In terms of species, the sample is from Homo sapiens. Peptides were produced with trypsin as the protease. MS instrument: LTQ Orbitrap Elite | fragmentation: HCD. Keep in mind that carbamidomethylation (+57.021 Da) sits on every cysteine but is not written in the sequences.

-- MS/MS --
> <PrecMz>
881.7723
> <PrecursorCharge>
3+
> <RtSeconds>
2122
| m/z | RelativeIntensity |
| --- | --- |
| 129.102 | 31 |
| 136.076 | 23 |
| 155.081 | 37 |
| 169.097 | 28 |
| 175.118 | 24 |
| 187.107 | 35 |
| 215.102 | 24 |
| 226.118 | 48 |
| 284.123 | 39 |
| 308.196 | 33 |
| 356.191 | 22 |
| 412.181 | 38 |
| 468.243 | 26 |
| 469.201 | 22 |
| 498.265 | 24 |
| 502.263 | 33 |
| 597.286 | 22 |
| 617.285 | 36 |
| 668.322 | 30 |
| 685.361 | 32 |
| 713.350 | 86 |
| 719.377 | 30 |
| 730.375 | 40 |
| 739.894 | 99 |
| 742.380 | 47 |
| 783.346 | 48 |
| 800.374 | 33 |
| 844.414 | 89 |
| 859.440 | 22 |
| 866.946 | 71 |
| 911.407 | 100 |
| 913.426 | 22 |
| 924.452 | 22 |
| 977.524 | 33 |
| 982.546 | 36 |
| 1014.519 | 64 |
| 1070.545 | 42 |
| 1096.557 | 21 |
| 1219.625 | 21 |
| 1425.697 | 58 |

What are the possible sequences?
PAGLEEADQPPLPGEQGINLDNSGPK (probable)

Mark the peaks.
* 502.263 = y5
* 617.285 = y6
* 730.375 = y7
* 844.414 = y8
* 1014.519 = y10
* 1425.697 = y14
* 713.350 = y14 2+
* 866.946 = y17 2+
* 169.097 = b2
* 226.118 = b3
* 468.243 = b5
* 597.286 = b6
* 668.322 = b7
* 783.346 = b8
* 911.407 = b9
* 129.102 = y1-H2O
* 155.081 = int(PG)
* 284.123 = int(PGE)
* 308.196 = int(PPL)
* 412.181 = int(ADQP)
* 469.201 = int(PGEQG)

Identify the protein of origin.
Nuclear receptor coactivator 6 (NCOA6, Q14686), residues 937 to 962.

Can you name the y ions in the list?
y5, y6, y7, y8, y10, y14 and y17.